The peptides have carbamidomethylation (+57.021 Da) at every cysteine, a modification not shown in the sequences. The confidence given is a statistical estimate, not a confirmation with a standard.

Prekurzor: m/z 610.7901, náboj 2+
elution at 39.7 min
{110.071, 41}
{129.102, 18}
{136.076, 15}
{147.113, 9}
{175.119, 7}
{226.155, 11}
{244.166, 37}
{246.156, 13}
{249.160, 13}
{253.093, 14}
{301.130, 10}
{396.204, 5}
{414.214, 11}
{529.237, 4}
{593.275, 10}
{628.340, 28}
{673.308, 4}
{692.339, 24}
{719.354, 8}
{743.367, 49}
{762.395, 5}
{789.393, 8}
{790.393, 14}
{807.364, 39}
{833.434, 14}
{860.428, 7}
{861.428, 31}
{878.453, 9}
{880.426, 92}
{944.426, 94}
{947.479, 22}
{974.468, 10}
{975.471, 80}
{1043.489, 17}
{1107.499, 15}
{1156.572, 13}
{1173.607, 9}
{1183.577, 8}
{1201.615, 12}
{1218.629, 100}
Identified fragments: 175.119 (y1 +R), 246.156 (y2 +A), 692.339 (y6), 807.364 (y7 +D), 944.426 (y8 +H), 1107.499 (y9 +Y), 414.214 (b3 +LYH), 529.237 (b4 +D), 628.340 (y6-CH4SO), 743.367 (y7-CH4SO), 880.426 (y8-CH4SO), 1043.489 (y9-CH4SO), 396.204 (b3-H2O), 249.160 (a2), 110.071 (imm H), 136.076 (imm Y)
Putative peptide: LYHDGLM(+15.99)EAR [0.99]
Elemental formula: C52H81N15O17S; Monoisotopic mass: 1219.5656 Da; Bonds covered: 6 of 9; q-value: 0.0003; Order not fixed by the main ion series: G5-E8

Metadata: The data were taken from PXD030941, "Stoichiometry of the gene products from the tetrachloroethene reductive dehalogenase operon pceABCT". The proteins underwent trypsin digestion. Acquisition instrument: Orbitrap Exploris 480.